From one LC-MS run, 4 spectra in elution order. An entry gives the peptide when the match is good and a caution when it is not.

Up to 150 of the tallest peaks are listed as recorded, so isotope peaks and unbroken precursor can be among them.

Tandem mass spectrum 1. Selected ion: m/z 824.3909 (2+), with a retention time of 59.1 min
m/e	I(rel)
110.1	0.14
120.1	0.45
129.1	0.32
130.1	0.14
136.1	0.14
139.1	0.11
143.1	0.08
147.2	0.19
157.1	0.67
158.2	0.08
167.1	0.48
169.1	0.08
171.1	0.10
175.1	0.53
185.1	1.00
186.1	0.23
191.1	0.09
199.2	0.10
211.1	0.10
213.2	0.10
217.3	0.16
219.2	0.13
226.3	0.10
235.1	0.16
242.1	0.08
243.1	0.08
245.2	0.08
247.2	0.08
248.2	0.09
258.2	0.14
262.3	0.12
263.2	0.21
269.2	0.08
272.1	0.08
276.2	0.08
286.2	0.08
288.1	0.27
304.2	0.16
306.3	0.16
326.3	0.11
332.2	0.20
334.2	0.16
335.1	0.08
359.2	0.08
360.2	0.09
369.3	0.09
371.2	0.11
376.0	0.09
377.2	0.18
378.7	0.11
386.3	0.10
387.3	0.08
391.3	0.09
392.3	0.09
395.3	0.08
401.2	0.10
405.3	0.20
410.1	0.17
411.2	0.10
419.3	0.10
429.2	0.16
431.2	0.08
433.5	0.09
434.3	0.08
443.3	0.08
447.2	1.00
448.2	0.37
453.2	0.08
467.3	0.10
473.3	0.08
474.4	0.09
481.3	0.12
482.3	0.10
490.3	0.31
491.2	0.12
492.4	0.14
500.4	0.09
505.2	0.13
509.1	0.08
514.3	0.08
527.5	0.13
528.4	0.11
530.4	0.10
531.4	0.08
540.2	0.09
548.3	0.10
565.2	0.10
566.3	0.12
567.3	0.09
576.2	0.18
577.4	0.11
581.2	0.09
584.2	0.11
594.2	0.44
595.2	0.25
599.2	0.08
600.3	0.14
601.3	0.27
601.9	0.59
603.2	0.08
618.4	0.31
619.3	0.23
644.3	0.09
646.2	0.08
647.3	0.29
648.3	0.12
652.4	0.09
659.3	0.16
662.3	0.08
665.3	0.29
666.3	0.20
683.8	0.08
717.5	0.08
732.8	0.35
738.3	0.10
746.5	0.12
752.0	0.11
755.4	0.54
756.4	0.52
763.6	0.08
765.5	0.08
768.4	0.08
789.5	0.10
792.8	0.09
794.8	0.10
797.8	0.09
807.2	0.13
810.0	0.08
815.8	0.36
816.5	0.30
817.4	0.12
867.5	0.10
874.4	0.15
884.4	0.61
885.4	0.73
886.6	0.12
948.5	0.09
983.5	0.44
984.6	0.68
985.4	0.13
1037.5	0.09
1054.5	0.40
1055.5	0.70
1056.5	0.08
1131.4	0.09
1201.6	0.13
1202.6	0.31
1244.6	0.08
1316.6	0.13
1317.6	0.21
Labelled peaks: 175.1 [y(1) +R] | 490.3 [y(4) +SVE] | 618.4 [y(5) +Q] | 755.4 [y(6) +H] | 884.4 [y(7) +E] | 983.5 [y(8) +V] | 492.4 [y(8)(2+)] | 1054.5 [y(9) +A] | 1201.6 [y(10) +F] | 1316.6 [y(11) +D] | 732.8 [y(12)(2+) +F] | 185.1 [b(2) +[+42.0106]-AA] | 332.2 [b(3) +F] | 447.2 [b(4) +D] | 594.2 [b(5) +F] | 665.3 [b(6) +A] | 286.2 [y(2)-18] | 600.3 [y(5)-18] | 1037.5 [y(9)-17] | 167.1 [b(2)-18] | 429.2 [b(4)-18] | 576.2 [b(5)-18] | 647.3 [b(6)-18] | 157.1 [a(2)] | 566.3 [a(5)] | 304.2 [y(2) or a(3)] | 601.3 [y(5)-17 or y(10)(2+)] | 815.8 [precursor-18(2+)] | 110.1 [immonium H] | 120.1 [immonium F] | 448.2 [b(4) iso1] | 491.2 [y(4) iso1] | 648.3 [b(6)-18 iso1]
Candidate: [+42.0106]-AAFDFAVEHQSVER
Reliability: about even, 55%

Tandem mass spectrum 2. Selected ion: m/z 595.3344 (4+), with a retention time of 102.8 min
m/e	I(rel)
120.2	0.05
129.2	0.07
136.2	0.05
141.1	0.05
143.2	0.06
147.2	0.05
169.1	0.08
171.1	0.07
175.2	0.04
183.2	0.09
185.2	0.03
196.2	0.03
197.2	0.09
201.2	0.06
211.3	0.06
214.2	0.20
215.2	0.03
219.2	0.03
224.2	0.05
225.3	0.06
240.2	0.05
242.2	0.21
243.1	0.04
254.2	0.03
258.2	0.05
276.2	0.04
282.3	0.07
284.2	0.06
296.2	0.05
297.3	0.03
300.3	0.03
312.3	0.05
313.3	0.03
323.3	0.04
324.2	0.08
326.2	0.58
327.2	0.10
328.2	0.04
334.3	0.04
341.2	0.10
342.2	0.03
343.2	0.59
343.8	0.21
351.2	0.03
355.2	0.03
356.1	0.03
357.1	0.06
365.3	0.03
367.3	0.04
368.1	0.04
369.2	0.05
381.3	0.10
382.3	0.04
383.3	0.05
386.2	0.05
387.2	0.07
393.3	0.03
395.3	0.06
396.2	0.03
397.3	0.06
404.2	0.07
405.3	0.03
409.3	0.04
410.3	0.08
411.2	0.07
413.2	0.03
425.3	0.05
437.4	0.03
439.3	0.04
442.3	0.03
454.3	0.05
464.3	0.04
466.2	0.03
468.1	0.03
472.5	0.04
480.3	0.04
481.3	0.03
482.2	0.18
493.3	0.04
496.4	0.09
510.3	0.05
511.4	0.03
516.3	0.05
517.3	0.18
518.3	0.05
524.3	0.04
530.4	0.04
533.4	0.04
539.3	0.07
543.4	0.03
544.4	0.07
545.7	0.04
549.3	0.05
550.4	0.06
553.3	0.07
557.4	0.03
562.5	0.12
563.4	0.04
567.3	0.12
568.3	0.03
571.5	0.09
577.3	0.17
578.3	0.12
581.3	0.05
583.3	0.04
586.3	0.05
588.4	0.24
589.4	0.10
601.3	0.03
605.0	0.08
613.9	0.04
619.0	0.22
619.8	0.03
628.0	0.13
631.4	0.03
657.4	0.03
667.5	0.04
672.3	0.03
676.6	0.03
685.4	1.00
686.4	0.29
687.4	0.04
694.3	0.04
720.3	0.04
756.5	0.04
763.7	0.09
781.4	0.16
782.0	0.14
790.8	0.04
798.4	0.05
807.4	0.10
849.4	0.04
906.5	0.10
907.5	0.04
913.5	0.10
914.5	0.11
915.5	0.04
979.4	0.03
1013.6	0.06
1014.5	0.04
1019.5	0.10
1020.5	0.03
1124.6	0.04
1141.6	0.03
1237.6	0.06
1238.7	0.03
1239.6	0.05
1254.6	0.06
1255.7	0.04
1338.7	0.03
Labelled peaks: 147.2 [y(1) +K] | 276.2 [y(2) +E] | 404.2 [y(3) +Q] | 517.3 [y(4) +L] | 588.4 [y(5) +A] | 685.4 [y(6) +P] | 343.2 [y(6)(2+)] | 798.4 [y(7) +L] | 913.5 [y(8) +D] | 1019.5 [y(19)(2+)] | 242.2 [b(2) +QL] | 341.2 [b(3) +V] | 1141.6 [b(11)] | 571.5 [b(11)(2+)] | 1254.6 [b(12) +L] | 628.0 [b(12)(2+)] | 258.2 [y(2)-18] | 386.2 [y(3)-18] | 324.2 [b(3)-17] | 381.3 [b(4)-17] | 756.5 [b(7)-17] | 214.2 [a(2)] | 562.5 [y(10)(2+) or b(11)-18(2+)] | 619.0 [y(11)(2+) or b(12)-18(2+)] | 781.4 [y(7)-17 or b(15)-18(2+)] | 382.3 [b(4)-17 iso1] | 518.3 [y(4) iso1] | 589.4 [y(5) iso1] | 686.4 [y(6) iso1] | 1255.7 [b(12) iso1]
Candidate: QLVGYLVSHSGLPLDLPALQEK at M+1
Reliability: almost certain, 99%

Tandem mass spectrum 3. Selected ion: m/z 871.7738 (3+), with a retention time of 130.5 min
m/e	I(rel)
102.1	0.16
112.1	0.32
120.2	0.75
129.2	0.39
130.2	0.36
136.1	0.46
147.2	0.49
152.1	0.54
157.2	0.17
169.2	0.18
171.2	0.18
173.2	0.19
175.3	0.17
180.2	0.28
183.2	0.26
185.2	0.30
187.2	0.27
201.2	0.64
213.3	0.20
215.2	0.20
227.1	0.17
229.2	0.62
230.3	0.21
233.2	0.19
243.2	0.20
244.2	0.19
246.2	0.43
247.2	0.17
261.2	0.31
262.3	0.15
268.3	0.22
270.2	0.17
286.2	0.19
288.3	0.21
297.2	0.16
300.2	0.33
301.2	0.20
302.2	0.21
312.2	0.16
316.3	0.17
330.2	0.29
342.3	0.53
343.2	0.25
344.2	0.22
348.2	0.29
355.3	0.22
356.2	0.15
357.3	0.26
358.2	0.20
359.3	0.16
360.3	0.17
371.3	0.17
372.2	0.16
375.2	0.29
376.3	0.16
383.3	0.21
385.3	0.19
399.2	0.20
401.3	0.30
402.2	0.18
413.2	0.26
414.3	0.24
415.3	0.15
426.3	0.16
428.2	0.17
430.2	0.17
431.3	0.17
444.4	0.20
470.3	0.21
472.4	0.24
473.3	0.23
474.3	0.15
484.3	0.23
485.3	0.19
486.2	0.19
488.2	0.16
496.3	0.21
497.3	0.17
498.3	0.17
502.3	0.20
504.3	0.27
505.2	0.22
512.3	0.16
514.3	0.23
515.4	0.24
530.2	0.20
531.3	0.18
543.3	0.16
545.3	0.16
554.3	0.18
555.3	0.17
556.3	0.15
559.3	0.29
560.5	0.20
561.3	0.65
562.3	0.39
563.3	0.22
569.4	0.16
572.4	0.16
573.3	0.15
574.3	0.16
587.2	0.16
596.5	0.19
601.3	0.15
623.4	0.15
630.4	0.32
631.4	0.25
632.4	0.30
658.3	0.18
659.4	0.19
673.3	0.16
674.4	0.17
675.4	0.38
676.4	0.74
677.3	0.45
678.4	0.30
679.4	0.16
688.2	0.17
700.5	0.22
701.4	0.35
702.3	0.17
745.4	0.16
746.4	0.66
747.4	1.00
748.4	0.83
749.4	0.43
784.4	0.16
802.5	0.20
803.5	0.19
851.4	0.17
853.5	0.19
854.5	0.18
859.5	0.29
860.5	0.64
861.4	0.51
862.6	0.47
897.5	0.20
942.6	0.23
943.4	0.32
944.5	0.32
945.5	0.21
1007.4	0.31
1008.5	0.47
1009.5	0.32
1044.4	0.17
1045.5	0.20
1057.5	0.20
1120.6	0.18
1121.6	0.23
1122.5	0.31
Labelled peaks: 147.2 [y(1) +K] | 246.2 [y(2) +V] | 360.3 [y(3) +N] | 1008.5 [y(9)] | 1121.6 [y(10) +I] | 745.4 [b(6)] | 746.4 [b(12)(2+)] | 129.2 [y(1)-18] | 342.3 [y(3)-18] | 630.4 [b(5)-18] | 1120.6 [b(9) or y(19)(2+)] | 120.2 [immonium F] | 1009.5 [y(9) iso1]
Candidate: SREFQPFVEANWIHNTQPANVK at M+1
Reliability: about even, 55%

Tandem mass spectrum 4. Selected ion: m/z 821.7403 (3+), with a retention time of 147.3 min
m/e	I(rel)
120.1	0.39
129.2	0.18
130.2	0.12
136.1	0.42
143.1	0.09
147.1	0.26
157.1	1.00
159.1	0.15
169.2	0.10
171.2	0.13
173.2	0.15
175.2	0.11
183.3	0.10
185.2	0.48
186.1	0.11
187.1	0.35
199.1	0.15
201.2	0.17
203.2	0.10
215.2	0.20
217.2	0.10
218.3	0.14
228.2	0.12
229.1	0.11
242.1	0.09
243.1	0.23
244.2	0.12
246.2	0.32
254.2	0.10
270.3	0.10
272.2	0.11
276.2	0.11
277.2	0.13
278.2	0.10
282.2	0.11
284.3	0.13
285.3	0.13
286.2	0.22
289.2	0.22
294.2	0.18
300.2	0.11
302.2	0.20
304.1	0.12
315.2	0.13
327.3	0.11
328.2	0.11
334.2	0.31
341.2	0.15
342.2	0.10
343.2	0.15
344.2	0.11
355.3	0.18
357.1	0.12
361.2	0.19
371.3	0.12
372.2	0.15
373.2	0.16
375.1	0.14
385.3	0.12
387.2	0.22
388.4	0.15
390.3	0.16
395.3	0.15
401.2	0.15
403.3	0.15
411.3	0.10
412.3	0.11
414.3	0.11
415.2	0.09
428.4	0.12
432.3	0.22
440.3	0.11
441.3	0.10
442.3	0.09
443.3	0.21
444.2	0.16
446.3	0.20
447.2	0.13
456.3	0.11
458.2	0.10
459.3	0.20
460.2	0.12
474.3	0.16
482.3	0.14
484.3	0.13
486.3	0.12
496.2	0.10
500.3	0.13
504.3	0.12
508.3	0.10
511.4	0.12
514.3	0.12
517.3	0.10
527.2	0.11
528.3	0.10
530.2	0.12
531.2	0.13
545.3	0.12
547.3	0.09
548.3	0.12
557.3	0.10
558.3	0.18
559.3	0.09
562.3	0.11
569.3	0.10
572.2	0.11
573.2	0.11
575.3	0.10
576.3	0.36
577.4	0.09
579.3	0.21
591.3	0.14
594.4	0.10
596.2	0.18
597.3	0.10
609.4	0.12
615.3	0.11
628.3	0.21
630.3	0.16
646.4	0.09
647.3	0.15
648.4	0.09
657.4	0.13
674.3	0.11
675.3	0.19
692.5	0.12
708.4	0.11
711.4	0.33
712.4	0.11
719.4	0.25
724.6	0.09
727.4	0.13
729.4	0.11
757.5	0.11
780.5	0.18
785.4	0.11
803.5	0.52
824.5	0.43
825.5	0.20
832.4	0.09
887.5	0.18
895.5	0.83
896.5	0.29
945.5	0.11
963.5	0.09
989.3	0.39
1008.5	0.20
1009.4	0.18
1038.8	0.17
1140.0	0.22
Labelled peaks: 147.1 [y(1) +K] | 218.3 [y(2) +A] | 289.2 [y(3) +A] | 459.3 [y(5) +AV] | 719.4 [y(7) +FL] | 963.5 [y(9) +DE] | 724.6 [y(13)(2+)] | 989.3 [y(18)(2+)] | 185.2 [b(2) +AI] | 272.2 [b(3) +S] | 387.2 [b(4) +D] | 486.3 [b(5) +V] | 557.3 [b(6) +A] | 157.1 [a(2)] | 120.1 [immonium F]
Candidate: AISDVADQ[+0.9840]QSHLSFDEFLAVAAK
Reliability: about even, 55%
Other contenders: AISDVADQQ[+0.9840]SHLSFDEFLAVAAK (less likely, 35%)
The site of the modification is ambiguous.

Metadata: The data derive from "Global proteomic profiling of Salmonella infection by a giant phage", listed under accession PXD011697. Experimental condition: organism: Salmonella enterica serovar Typhimurium; material: cells; medium: M9CA medium with glucose. Digest: trypsin. Measured on Orbitrap Fusion Lumos. MS2 resolution: low (0.5 m/z tolerance).